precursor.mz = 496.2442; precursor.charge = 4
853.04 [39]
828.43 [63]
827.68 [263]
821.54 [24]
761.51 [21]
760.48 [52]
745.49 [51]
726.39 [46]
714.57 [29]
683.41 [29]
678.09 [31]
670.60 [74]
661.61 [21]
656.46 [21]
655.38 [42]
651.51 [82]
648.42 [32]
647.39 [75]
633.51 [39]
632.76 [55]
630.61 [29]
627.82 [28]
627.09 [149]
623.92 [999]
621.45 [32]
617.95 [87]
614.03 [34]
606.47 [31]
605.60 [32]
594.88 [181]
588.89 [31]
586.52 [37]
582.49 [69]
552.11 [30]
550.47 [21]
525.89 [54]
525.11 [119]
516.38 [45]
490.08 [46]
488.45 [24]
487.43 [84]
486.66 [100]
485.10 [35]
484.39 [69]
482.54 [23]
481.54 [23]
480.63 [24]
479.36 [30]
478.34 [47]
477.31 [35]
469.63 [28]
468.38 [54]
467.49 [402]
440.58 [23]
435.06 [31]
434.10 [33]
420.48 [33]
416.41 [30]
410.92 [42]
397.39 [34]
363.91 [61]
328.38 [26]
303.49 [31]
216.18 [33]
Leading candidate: LSKPEYTDDLHYEIMK, secure, 99%
Formula: C89H136N20O29S; Error: -1.3 ppm; Share of listed intensity explained: 44%; Backbone bonds with an ion: 4 of 15; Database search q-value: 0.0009; Residues whose order the peaks leave open: P4-H11, Y12-K16
Interpreted peaks: 623.92: y15^3; 467.49: y7^2 or b8^2; 827.68: y13^2; 594.88: y14^3; 525.11: y8^2 or b9^2; 683.41: y5

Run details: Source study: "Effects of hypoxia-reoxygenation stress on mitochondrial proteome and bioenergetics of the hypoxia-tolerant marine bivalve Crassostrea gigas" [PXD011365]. This one is from Magallana gigas. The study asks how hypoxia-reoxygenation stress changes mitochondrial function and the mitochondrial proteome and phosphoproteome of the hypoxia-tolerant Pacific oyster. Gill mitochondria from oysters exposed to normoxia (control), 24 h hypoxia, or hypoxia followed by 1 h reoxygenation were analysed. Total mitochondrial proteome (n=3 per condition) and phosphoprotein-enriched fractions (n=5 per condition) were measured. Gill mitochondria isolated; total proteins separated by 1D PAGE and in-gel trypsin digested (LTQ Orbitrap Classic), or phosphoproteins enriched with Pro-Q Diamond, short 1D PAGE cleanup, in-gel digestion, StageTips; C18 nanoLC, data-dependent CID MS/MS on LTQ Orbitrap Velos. Experimental condition: material: gill mitochondria; extract: phosphoprotein-enriched mitochondrial proteins. The proteins were cleaved with trypsin. MS2 resolution: low (0.5 m/z tolerance).